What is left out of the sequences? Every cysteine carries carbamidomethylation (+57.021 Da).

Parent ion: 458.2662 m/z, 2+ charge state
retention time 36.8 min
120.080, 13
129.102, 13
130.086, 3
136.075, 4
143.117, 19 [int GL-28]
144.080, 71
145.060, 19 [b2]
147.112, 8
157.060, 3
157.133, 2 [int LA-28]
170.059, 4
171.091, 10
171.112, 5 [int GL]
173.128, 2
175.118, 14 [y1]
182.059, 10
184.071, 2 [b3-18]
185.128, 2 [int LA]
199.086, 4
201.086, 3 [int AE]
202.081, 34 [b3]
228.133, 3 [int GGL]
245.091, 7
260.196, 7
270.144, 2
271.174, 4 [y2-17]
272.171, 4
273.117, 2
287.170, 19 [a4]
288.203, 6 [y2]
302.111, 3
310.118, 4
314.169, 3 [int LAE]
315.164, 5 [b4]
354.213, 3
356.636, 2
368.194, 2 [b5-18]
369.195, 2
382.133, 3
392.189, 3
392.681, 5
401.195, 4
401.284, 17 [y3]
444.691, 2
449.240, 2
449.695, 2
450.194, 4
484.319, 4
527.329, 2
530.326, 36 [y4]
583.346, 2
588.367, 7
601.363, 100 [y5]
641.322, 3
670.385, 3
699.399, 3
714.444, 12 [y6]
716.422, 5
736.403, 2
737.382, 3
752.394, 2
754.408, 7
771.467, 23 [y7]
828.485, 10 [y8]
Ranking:
- SGGLAEIIR [99%]
Modifications: none; Chemical formula: C39H70N12O13; Calculated mass: 914.5185 Da; Mass error: -0.7 ppm; Matched intensity: 58%; Bonds covered: 8 of 8; Observed mass: 914.518 Da

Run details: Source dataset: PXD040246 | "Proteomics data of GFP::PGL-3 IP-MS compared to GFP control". Organism of origin: Caenorhabditis elegans. Sample conditions: material: embryos; treatment: heat stress (26 °C); extract: GFP-Trap immunoprecipitation. Digest: trypsin. Mass spectrometer Orbitrap Exploris 480, fragmentation HCD.